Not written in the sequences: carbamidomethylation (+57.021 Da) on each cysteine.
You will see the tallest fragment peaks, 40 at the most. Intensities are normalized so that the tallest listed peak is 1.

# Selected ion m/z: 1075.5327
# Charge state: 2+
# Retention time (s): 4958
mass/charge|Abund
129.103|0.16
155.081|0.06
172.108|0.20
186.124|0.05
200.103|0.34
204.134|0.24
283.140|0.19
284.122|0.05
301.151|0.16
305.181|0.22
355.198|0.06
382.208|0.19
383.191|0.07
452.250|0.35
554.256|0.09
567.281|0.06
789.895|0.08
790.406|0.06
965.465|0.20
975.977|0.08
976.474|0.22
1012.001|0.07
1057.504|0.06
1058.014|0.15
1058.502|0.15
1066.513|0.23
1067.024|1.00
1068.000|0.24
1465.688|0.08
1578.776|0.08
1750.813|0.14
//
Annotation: {"y2+": 204.13, "y3+": 305.18, "y4+": 452.25, "y5+": 567.28, "y9+": 965.47, "y13+": 1465.69, "y14+": 1578.78, "y14++": 789.90, "y16+": 1750.81, "y18++": 975.98, "b2+": 200.10, "b3+": 301.15, "y1-H2O+": 129.10, "y2-H2O+": 186.12, "b3-H2O+": 283.14, "b3-NH3+": 284.12, "b4-H2O+": 382.21, "b4-NH3+": 383.19, "b6-H2O+": 554.26, "a2+": 172.11, "parent-H2O++": 1066.51, "parent-NH3++": 1067.02, "internal PG": 155.08}
Putative peptide: QATVGDINTERPGMLDFTGK (prob. 99%)
Mods: none | Precursor mass error: +1.6 ppm | Protein's organism: Homo sapiens | Neutral mass: 2149.051 Da

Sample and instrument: organism=Homo sapiens. Recorded for this sample: strain: U2OS; material: cells. Protease for the digest: trypsin. The data come from Q Exactive.